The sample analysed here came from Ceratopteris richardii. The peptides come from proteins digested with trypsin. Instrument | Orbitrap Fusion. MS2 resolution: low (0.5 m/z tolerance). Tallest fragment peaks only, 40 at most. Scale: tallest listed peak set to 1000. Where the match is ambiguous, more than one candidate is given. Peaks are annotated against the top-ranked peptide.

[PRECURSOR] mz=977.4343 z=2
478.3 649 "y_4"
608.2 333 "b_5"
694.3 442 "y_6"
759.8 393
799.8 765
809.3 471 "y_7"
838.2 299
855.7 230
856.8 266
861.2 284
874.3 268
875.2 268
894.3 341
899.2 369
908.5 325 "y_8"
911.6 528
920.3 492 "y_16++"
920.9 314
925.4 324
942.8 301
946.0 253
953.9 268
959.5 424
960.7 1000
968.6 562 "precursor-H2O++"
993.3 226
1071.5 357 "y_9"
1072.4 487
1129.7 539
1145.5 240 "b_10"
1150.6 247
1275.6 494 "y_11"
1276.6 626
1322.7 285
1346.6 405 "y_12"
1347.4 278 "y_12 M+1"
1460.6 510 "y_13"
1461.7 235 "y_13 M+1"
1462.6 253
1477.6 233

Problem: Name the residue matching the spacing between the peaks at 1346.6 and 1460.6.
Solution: Between the peaks lies a gap of 114.0, matching asparagine (N), for which the residue mass is 114.0.

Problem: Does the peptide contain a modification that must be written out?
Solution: No.

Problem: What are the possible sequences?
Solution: DQIHNAGFYVDTDSTDR (very strong, 99%)